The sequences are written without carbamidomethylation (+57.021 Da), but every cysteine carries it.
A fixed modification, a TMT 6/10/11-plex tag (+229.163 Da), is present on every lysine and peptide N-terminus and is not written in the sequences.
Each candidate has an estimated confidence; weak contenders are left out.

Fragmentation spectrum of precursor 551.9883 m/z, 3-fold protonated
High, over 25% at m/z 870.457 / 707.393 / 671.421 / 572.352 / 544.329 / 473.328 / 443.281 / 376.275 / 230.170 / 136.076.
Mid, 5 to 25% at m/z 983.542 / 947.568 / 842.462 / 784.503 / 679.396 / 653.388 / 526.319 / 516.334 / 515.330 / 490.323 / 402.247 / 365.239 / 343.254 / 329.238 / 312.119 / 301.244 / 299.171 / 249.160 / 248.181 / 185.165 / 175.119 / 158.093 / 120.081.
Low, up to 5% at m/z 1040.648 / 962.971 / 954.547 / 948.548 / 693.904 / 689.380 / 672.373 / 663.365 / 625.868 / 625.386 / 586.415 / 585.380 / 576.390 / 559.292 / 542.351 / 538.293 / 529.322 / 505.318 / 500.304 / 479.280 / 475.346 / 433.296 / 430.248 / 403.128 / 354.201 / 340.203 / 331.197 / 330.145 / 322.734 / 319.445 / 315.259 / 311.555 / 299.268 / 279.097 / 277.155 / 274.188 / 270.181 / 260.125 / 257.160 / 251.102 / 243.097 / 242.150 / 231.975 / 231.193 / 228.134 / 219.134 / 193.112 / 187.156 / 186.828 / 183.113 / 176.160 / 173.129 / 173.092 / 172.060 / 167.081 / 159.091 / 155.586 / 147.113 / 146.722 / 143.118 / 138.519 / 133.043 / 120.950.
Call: VNTYYIVGLQVR, probability 99%
Modifications: only the fixed ones; Chemical formula: C74[13C]4H125N18[15N]O20; Intensity explained: 70%; Backbone bonds with an ion: 11 of 11; Order not shown by the fragments: none
Peak identities:
mz,ion
136.076,immonium Y
158.093,y1-NH3
175.119,y1
193.112,y3-NH3++
228.134,QV internal
230.170,intact tag
242.150,LQ internal
249.160,YI-CO internal
257.160,y2-NH3
270.181,IVG internal
274.188,y2
277.155,YI internal
299.171,GLQ internal
301.244,a1
329.238,b1
402.247,y3
443.281,b2
515.330,y4
516.334,a3
526.319,b3-H2O
544.329,b3
572.352,y5
663.365,y11++
671.421,y6
679.396,a4
689.380,b4-H2O
707.393,b4
784.503,y7
842.462,a5
870.457,b5
947.568,y8
983.542,b6

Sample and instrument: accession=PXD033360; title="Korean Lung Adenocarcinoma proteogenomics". The sample material stems from Homo sapiens. Experimental condition: material: lung tissue; clinical group: never-smoker lung adenocarcinoma without EGFR or ALK alteration; extract: tryptic peptides, high-pH reversed-phase fraction, global proteome; fraction: 10. Proteolysis: trypsin. Peptides were fragmented with HCD and the spectra were recorded on Q Exactive.